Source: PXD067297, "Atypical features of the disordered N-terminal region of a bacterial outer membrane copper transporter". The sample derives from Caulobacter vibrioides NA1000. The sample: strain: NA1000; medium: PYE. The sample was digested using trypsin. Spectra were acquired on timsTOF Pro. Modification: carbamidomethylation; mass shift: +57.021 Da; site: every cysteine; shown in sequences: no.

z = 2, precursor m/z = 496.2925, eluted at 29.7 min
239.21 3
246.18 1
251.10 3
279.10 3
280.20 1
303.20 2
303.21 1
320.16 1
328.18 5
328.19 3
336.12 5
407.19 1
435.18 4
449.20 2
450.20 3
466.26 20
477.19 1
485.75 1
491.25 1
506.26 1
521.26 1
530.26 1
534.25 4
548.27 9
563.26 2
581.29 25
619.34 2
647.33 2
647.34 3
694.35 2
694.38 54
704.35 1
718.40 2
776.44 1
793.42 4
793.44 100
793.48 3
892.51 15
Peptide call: VVVIDYGVK
Probability correct: 99%
Elemental formula: C47H78N10O13
Precursor mass error: -4.6 ppm
Share of listed intensity explained: 76%
Protein: Carbamoyl phosphate synthase small chain (carA, Q9A4J7)
Residues: 203-211
Observed mass: 990.570 Da
Termini: one end was not made by the enzyme
Peak assignments: y7 at 793.44, y6 at 694.38, y5 at 581.29, y4 at 466.26, y8 at 892.51, internal-DY at 279.10, y3 at 303.20, internal-IDYG at 449.20, internal-VIDY at 491.25, y2 at 246.18, b3-H2O at 280.20